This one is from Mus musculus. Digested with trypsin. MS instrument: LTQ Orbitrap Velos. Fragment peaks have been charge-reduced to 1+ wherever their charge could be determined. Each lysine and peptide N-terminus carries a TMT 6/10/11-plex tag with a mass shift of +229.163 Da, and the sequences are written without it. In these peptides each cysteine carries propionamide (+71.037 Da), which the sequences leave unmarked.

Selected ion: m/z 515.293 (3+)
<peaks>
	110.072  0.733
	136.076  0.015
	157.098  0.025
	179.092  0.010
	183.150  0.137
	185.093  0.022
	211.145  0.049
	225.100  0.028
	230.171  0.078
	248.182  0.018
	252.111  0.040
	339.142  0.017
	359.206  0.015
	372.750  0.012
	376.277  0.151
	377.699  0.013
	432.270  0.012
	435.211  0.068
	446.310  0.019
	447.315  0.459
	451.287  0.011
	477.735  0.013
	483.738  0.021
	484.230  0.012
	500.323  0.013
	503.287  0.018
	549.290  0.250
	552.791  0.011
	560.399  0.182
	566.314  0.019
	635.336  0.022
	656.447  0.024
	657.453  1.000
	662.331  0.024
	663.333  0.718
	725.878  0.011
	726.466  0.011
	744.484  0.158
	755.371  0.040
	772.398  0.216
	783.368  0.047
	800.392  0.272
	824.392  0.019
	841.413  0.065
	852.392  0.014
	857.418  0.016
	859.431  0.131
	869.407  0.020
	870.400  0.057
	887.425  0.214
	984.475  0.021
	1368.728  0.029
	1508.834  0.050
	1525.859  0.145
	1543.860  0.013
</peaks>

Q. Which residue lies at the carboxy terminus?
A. It is lysine (K).

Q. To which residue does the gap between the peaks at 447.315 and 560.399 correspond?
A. The separation is 113.084, consistent with leucine or isoleucine (L/I) at residue mass 113.084.

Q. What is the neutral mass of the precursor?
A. First m/z − 1.00728, then × 3: 1542.857 Da.

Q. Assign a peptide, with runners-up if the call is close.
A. GFDNHSPIAK (confidence 99%)

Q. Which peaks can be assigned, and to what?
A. {"376.277": "y_1", "447.315": "y_2", "560.399": "y_3", "657.453": "y_4", "744.484": "y_5", "372.750": "y_5++", "549.290": "b_3", "663.333": "b_4", "800.392": "b_5", "887.425": "b_6", "984.475": "b_7", "432.270": "y_6-H2O++", "783.368": "b_5-NH3", "869.407": "b_6-H2O", "870.400": "b_6-NH3", "435.211": "b_6-H2O++", "483.738": "b_7-H2O++", "484.230": "b_7-NH3++", "635.336": "a_4", "772.398": "a_5", "859.431": "a_6", "157.098": "int(SP-CO)", "183.150": "int(PI-CO)", "185.093": "int(SP)", "211.145": "int(PI)", "225.100": "int(HS)", "252.111": "int(NH)", "339.142": "int(NHS)", "110.072": "Imm-H", "230.171": "intact tag"}

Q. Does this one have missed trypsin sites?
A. No missed sites.

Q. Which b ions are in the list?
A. b3, b4, b5, b6 and b7.

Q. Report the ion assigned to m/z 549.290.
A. mz=549.290; ion=b_3; description=the first 3 residues (GFD), charge 1+